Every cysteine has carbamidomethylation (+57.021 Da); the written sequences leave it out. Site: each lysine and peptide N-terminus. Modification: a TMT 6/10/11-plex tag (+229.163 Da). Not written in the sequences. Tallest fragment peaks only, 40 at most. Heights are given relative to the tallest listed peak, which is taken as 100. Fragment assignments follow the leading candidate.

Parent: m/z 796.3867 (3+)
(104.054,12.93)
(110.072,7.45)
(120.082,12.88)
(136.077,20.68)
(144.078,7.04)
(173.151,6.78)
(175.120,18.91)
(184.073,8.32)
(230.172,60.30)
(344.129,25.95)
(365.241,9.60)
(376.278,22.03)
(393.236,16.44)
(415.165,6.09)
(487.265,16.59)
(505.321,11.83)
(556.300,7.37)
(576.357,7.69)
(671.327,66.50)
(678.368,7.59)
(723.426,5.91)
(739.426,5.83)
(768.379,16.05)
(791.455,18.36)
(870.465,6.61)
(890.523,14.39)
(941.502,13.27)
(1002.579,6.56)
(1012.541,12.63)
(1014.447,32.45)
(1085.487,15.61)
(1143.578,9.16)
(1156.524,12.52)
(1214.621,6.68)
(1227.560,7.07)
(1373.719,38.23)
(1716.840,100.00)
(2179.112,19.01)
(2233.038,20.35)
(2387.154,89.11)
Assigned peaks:
y1 175.120
y4 487.265
y13 1373.719
y16 1716.840
b1 393.236
b2 556.300
b3 671.327
b4 768.379
b6 1014.447
b7 1085.487
b8 1156.524
b9 1227.560
y6-17 739.426
y7-17 870.465
y8-17 941.502
y9-17 1012.541
y10-17 1143.578
y11-17 1214.621
a1 365.241
precursor 2387.154
int DPM 344.129
int PMDA 415.165
M immonium 104.054
Y immonium 136.077
whole tag 230.172
Shortlist:
  YYDPMDAAAMAAMIRPNTR, probability 99%
Modified residues: only the fixed ones | Elemental formula: C100[13C]4H164N27[15N]O30S3 | Precursor error: -2.2 ppm | Intensity explained: 78% | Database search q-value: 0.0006 | From protein: Cystathionine beta-lyase (metC, Q0KBN9) | Taxon: Cupriavidus necator | Precursor neutral mass: 2386.138 Da | Residues whose order the peaks leave open: M5-D6, M10-R15, P16-T18

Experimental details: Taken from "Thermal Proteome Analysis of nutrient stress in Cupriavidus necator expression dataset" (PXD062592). Sample source (organism): Cupriavidus necator H16. Sample details: strain: H16; material: cells. Proteolysis was carried out with trypsin. Mass spectrometer: Q Exactive. The peak lists were processed by MaxQuant, which moves fragments of known charge to their 1+ m/z.